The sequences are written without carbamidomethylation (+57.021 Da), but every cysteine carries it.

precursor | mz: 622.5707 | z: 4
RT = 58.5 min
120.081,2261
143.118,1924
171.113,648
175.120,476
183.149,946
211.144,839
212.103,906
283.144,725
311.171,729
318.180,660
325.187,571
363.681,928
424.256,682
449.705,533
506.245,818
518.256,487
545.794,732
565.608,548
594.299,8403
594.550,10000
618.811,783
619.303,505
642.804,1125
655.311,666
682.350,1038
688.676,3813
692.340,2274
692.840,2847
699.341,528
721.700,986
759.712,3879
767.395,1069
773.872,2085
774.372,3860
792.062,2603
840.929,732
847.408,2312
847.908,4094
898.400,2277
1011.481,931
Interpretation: LPNVPRPNMAICILGDAHDLDR
Certainty: 0.99
Mods: only the fixed ones
Formula: C106H175N33O32S2
Precursor error: +0.6 ppm
Taxon: Schizosaccharomyces pombe
Neutral mass: 2486.254 Da
Order taken from the database: P5-A10, G15-D16, D19-D21
What each peak is:
120.081,2261 ?
143.118,1924 ?
171.113,648 ?
175.120,476 y1
183.149,946 a2
211.144,839 b2
212.103,906 ?
283.144,725 ?
311.171,729 int PNV
318.180,660 ?
325.187,571 b3
363.681,928 y6++
424.256,682 b4
449.705,533 y8++
506.245,818 y9++
518.256,487 y4
545.794,732 b10++
565.608,548 ?
594.299,8403 y21++++
594.550,10000 y21++++ 13C
618.811,783 ?
619.303,505 ?
642.804,1125 y11++
655.311,666 y5
682.350,1038 b12++
688.676,3813 y18+++
692.340,2274 ?
692.840,2847 ?
699.341,528 y12++
721.700,986 y19+++
759.712,3879 y20+++
767.395,1069 ?
773.872,2085 ?
774.372,3860 ?
792.062,2603 y21+++
840.929,732 ?
847.408,2312 ?
847.908,4094 ?
898.400,2277 y8
1011.481,931 y9

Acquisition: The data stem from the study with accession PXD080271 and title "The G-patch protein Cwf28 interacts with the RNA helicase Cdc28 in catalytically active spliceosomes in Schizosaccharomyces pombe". Organism(s): Schizosaccharomyces pombe. Sample conditions: strain: h- cwf28-TAP::KanMX4; genotype: Cwf28 C-terminally TAP-tagged; material: tandem affinity purification eluate from cells; treatment: bait: Cwf28-TAP; medium: YE + 5S, 32 °C; extract: tandem affinity purification, tryptic digest. Proteins were digested with trypsin. Acquisition details: instrument LTQ Orbitrap Elite, fragmentation HCD.